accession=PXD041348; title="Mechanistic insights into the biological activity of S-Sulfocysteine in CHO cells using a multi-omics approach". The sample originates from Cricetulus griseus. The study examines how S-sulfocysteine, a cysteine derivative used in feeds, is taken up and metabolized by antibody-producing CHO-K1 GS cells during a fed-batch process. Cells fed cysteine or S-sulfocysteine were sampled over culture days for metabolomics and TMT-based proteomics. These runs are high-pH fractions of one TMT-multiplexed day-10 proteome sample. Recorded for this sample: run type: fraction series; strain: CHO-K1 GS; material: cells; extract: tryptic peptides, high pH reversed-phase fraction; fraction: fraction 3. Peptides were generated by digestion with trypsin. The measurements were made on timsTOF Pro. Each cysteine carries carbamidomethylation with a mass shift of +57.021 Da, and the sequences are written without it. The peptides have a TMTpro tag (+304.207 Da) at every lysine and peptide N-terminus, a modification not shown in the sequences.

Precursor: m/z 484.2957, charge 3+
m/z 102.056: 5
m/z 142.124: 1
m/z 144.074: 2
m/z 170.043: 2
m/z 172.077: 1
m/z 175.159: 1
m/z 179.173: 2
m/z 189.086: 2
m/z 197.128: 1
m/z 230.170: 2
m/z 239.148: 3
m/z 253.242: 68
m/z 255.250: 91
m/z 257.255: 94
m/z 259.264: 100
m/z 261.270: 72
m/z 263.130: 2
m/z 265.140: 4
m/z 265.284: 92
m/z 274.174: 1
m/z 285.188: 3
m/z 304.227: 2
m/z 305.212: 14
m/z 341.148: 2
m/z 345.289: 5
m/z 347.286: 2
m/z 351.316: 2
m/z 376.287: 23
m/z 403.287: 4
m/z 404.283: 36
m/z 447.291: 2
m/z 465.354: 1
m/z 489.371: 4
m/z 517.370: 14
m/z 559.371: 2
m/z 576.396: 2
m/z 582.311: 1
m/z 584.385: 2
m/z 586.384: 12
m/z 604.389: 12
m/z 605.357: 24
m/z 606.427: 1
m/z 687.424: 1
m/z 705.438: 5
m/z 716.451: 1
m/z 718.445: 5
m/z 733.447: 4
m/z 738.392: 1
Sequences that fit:
#1 VISELN(-17.03)GK (confidence 0.60)
Neutral mass: 1449.865 Da
Fragment annotation: immonium E (102.056), a1 (376.287), b1 (404.283), a2 (489.371), b2 (517.370), a3 (576.396), b3-18 (586.384), b3 (604.389), y3 (605.357), y4 (718.445), b4 (733.447)